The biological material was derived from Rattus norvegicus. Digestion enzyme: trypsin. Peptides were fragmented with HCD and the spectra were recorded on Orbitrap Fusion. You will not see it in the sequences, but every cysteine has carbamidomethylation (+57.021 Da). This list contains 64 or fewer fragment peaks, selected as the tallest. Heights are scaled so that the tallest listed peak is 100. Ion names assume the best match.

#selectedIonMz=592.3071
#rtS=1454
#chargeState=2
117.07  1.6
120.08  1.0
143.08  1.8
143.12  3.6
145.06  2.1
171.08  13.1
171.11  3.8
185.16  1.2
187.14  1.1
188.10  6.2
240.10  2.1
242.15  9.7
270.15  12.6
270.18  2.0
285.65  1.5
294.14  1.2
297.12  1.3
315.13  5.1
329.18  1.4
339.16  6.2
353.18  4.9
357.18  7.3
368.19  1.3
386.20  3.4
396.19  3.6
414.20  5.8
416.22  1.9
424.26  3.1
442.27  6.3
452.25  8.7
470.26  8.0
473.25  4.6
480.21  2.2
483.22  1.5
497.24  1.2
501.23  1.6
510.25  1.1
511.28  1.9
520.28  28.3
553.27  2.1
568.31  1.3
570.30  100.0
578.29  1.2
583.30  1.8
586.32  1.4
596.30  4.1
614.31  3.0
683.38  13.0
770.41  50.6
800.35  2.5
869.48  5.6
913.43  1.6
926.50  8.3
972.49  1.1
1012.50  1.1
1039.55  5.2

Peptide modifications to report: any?
The answer is yes: oxidation on P3.

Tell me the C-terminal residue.
Arginine, i.e. R.

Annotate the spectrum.
a2 at 117.07, int P[+15.9949]G-CO at 143.08, b2 at 145.06, int P[+15.9949]G at 171.08, b3-H2O at 240.10, int P[+15.9949]GV at 270.15, y6(2+) at 285.65, b4-H2O at 297.12, b4 at 315.13, int PGPS at 339.16, int SP[+15.9949]GV at 357.18, a5 at 386.20, b5-H2O at 396.19, b5 at 414.20, y4 at 416.22, int P[+15.9949]GVSL at 470.26, y5 at 473.25, b6-H2O at 483.22, b6 at 501.23, y11-H2O(2+) at 511.28, y11(2+) at 520.28, y6-NH3 at 553.27, y6 at 570.30, precursor-H2O(2+) at 583.30, a7 at 586.32, b7-H2O at 596.30, b7 at 614.31, y7 at 683.38, y8 at 770.41, y9 at 869.48, y10 at 926.50, y11 at 1039.55

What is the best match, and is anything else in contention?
{"GSP[+15.9949]GVSLPGPSGR": "90%"}

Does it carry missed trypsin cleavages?
Zero.

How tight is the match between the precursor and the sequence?
Theoretical m/z = 592.3069, thus error = +0.3 ppm.